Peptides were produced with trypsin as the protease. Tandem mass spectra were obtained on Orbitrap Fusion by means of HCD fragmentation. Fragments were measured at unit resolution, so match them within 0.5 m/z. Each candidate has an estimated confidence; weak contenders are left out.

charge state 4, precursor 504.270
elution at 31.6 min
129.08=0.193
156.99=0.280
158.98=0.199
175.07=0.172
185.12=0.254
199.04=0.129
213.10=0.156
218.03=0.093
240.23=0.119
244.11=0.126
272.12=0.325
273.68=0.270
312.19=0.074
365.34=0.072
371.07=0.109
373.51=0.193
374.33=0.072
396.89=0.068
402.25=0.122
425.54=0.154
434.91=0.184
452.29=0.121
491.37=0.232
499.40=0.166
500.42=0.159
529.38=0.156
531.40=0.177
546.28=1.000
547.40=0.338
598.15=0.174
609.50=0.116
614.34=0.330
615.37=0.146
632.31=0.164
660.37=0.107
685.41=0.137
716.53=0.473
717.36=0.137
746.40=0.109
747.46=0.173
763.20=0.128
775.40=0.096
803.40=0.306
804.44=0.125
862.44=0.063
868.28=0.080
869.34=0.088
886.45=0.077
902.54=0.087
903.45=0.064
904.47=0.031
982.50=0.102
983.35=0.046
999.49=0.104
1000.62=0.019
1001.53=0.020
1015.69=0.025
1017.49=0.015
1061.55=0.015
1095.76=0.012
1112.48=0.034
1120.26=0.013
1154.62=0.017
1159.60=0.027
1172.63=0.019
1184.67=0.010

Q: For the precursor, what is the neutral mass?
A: The expression (m/z − 1.00728) × 4 evaluates to 2013.051 Da.

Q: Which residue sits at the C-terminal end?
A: R = arginine.

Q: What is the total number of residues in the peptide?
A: Residue count: 19.

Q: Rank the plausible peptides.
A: QDGRGTPSSLLVSAVPHHR - very high, 99%

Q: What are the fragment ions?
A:
175.07	y1
312.19	y2
546.28	y4
273.68	y4++
716.53	y6
803.40	y7
402.25	y7++
902.54	y8
1015.69	y9
244.11	b2
886.45	b9
999.49	b10
1112.48	b11
685.41	b14++
614.34	b18+++
869.34	b9-NH3
982.50	b10-NH3
491.37	b10-H2O++
434.91	b9-H2O++ or y12+++
547.40	y4 iso1
717.36	y6 iso1
804.44	y7 iso1
903.45	y8 iso1
983.35	b10-NH3 iso1
1000.62	b10 iso1

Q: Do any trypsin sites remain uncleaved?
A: 1 found, after R4.

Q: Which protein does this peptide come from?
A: Myotubularin-related protein 5 (Sbf1, Q6ZPE2), residues 1688 to 1706.